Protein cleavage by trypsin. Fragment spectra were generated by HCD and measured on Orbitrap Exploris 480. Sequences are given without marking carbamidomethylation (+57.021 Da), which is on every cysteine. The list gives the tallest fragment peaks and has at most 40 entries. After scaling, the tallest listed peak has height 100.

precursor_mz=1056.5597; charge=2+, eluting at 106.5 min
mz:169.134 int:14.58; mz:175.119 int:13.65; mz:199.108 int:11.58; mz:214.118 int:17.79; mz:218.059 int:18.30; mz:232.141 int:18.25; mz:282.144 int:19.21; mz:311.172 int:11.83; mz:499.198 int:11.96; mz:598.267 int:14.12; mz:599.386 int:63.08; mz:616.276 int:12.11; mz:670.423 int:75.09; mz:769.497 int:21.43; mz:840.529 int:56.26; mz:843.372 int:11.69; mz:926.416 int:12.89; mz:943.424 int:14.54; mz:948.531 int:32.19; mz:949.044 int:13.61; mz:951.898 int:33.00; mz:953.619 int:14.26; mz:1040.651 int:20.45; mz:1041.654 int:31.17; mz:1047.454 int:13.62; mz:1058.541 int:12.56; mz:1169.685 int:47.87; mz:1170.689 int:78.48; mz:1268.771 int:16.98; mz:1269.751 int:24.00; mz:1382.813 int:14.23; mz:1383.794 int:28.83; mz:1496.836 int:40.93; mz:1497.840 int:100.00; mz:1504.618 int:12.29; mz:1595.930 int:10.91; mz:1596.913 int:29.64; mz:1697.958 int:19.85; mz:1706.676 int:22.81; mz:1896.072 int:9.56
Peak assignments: 175.119 is y(1); 599.386 is y(5); 670.423 is y(6); 769.497 is y(7); 840.529 is y(8); 953.619 is y(9); 1040.651 is y(10); 1169.685 is y(11); 1268.771 is y(12); 1382.813 is y(13); 1496.836 is y(14); 1595.930 is y(15); 218.059 is b(2); 616.276 is b(6); 943.424 is b(9); 499.198 is b(5)-18; 598.267 is b(6)-18; 926.416 is b(9)-17; 199.108 is int PT; 214.118 is int VN
Peptide call: GCPTTVNNVESIAVAPTILR (confident, 99%)
Modifications: only the fixed ones
Chemical formula: C90H154N26O30S
Calculated mass: 2111.1045 Da
Mass error: +0.2 ppm
Explained intensity: 49%
Bond coverage: 13 of 19
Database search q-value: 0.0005
Peptide ends: one end was not made by the enzyme
Order taken from the database: G1-C2, P3-T5, P16-L19